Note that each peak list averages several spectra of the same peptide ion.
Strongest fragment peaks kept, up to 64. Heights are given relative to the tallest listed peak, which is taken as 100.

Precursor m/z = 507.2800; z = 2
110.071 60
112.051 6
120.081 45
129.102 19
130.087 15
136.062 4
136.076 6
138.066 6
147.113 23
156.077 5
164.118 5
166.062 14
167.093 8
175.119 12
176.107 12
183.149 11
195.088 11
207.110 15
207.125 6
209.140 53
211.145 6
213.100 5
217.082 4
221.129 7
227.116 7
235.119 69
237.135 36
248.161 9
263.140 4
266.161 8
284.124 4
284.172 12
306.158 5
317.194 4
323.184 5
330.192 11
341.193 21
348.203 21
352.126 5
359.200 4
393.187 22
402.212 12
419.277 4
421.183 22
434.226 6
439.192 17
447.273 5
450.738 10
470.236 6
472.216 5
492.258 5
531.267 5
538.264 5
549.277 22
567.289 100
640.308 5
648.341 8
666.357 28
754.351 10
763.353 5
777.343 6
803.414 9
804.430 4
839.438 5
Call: LPHVPQ(deam)GHK
P(correct): 0.75
Could also be: LPHVPEGHK (0.25)
Interpreted peaks for the first candidate: 567.289 is y5; 110.071 is imm(H); 666.357 is y6; 147.113 is y1; 421.183 is int(PQ(deam)GH); 348.203 is b3; 341.193 is y3; 129.102 is y1-H2O; 130.087 is y1-NH3; 402.212 is y7^2; 284.172 is y2; 330.192 is b3-H2O; 183.149 is a2; 450.738 is y8^2; 803.414 is y7; 266.161 is y2-H2O; 470.236 is y4; 434.226 is b8^2; 211.145 is b2; 447.273 is b4; 323.184 is y3-H2O; 419.277 is a4; 804.430 is y7 13C; 284.124 is int(PQ(deam)G)

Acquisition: The sample under study is from Escherichia coli. Fragmentation technique: HCD.